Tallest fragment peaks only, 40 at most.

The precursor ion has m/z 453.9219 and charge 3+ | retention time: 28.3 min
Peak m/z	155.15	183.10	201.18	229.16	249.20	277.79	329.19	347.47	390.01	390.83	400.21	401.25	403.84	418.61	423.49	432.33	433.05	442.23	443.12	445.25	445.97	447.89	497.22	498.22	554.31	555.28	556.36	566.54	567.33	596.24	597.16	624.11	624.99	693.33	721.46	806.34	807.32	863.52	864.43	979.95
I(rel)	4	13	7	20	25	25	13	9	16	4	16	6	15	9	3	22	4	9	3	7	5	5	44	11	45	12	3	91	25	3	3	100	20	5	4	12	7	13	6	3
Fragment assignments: 329.19 (y3 +GPR), 400.21 (y4 +A), 497.22 (y5 +P), 249.20 (y5²⁺), 554.31 (y6 +G), 277.79 (y6²⁺), 566.54 (y12²⁺), 624.11 (y13²⁺ +D), 229.16 (b2 +ID), 442.23 (b4 +GR), 596.24 (b6 +PG), 693.33 (b7 +P), 347.47 (b7²⁺), 806.34 (b8 +I), 403.84 (b8²⁺), 863.52 (b9 +G), 432.33 (b9²⁺), 447.89 (parent-H2O³⁺), 401.25 (y4 M+1), 443.12 (b4 M+1), 498.22 (y5 M+1), 555.28 (y6 M+1), 807.32 (b8 M+1), 864.43 (b9 M+1)
Best candidate: IDGRPGPIGPAGPR 0.99
PTMs: none; Elemental formula: C59H98N20O17; Calculated mass: 1358.7419 Da; Mass error: +1.5 ppm; Intensity explained: 80%; Backbone bonds with an ion: 9 of 13; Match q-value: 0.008; Species: Mus musculus; Measured neutral mass: 1358.744 Da; Peptide ends: one end was not made by the enzyme; Residues the ladder does not order: G3-R4, P5-G6, G12-R14

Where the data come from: Species sampled: Mus musculus. Sample conditions: treatment: pulsed SILAC heavy lysine diet. The digest was prepared with trypsin. Peptides were fragmented with CID. Fragments were measured at unit resolution, so match them within 0.5 m/z.